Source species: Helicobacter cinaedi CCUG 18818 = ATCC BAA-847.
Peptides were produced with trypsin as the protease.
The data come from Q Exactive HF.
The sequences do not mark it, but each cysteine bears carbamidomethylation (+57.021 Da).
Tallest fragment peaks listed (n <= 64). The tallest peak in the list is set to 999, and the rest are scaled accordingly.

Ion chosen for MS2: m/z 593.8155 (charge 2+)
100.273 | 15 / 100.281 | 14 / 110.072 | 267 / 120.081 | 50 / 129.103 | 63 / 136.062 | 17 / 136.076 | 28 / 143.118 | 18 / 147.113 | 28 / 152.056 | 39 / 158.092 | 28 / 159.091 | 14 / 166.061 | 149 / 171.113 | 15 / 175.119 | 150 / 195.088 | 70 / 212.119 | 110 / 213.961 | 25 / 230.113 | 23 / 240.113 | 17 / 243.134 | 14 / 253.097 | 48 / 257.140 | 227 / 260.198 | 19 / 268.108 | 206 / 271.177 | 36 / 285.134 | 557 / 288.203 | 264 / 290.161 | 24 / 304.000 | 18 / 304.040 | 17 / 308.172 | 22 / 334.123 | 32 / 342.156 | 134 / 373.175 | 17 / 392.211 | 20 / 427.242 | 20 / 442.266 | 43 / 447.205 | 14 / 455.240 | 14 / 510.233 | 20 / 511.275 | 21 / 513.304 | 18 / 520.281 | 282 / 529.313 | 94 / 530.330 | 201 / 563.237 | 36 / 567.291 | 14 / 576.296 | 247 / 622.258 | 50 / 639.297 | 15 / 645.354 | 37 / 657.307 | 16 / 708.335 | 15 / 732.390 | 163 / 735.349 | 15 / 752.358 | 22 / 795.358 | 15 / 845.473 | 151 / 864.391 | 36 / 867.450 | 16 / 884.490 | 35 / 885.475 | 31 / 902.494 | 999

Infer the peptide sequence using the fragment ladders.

The precursor is at m/z 593.8155, its charge is 2+, and its neutral mass is 1185.616 Da.

y ions in order from the C-terminus, measured from water plus a proton (19.018):
y1 175.119: +156.101 = R
y2 288.203: +113.084 = L/I
y4 530.330: +242.127 = a gap that may be E + L/I, or K + N (this step gives no order)
y5 645.354: +115.024 = D
y6 732.390: +87.036 = S
y7 845.473: +113.083 = L/I
y8 902.494: +57.021 = G
The whole peptide (MH+) lies 284.13 above the last y ion, matching a gap that may be F + H (this step gives no order)

The b series goes from the N-terminus, and its starting value is a proton (1.007):
b2 285.134: +284.127 = a gap that may be F + H (this step gives no order)
b3 342.156: +57.022 = G
b4 455.240: +113.084 = L/I

Result: [gap 284.127]GLSD[gap 242.127]LR, incomplete where a mass is shown. Read L as L or I.

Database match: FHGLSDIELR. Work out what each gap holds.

284.127 Da is FH, whose residues add up to 284.127.
242.127 Da is IE, whose residues add up to 242.127.
The peptide's calculated mass is 1185.614 Da.

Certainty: 0.99
Peaks accounted for: 110.07 [immonium H], 120.08 [immonium F], 143.12 [internal-GL-28], 158.09 [y1-17], 171.11 [internal-GL], 175.12 [y1], 195.09 [internal-HG], 243.13 [internal-IE], 257.14 [a2], 271.18 [y2-17], 285.13 [b2], 288.20 [y2], 308.17 [internal-HGL], 342.16 [b3], 427.24 [a4], 455.24 [b4], 511.28 [y9-18^2], 513.30 [y4-17], 520.28 [y9^2], 530.33 [y4], 645.35 [y5], 732.39 [y6], 845.47 [y7], 884.49 [y8-18], 885.48 [y8-17], 902.49 [y8]